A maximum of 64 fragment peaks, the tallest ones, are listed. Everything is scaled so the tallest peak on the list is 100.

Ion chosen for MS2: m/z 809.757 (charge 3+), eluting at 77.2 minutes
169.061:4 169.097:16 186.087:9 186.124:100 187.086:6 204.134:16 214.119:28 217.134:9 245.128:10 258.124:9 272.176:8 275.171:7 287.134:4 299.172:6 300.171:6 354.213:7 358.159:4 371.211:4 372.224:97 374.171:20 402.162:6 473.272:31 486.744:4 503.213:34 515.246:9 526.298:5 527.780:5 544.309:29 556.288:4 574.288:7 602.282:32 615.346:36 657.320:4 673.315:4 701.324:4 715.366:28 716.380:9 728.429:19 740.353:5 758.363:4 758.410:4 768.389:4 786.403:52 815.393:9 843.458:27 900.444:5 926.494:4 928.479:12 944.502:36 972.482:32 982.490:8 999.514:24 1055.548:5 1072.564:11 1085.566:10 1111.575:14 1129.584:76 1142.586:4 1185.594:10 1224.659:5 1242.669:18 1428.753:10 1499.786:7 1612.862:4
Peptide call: NVPFEEVLAWIGQTDLAATPAGK
Match confidence: 99%
Bond coverage: 16 of 22
Protein match: Glutathione S-transferase (H16_A1103, Q0KCM7)
Taxon: Cupriavidus necator
Observed mass: 2426.249 Da
Peak labels:
- 169.097: int. PA
- 186.087: int. GQ
- 186.124: a2
- 204.134: y2
- 214.119: b2
- 217.134: int. PF-CO
- 245.128: int. PF
- 258.124: int. AW
- 272.176: int. WI-CO
- 275.171: y3
- 287.134: int. GQT
- 299.172: y7-H2O++
- 300.171: int. WI
- 354.213: y4-H2O
- 358.159: int. EEV
- 371.211: int. LAW
- 372.224: y4
- 374.171: int. PFE
- 402.162: int. GQTD
- 473.272: y5
- 503.213: int. PFEE
- 526.298: y6-H2O
- 527.780: y11-H2O++
- 544.309: y6
- 556.288: y12-H2O++
- 602.282: int. PFEEV
- 615.346: y7
- 715.366: int. PFEEVL
- 728.429: y8
- 815.393: b7
- 843.458: y9
- 926.494: y10-H2O
- 928.479: b8
- 944.502: y10
- 982.490: b9-NH3
- 999.514: b9
- 1072.564: y11
- 1111.575: y12-H2O
- 1129.584: y12
- 1185.594: b10
- 1224.659: y13-H2O
- 1242.669: y13
- 1428.753: y14
- 1499.786: y15
- 1612.862: y16

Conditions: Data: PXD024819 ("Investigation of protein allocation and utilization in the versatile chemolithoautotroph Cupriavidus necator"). Sample from Cupriavidus necator H16. Conditions of this sample: strain: H16 (DSM 428); genome: GCA_000009285.2; material: whole cells; setting: chemostat steady state; medium: minimal medium, ammonium limitation (fructose carbon source); dilution rate: 0.20 per hour. The proteins were cleaved with trypsin. Data were collected with HCD fragmentation on Q Exactive HF.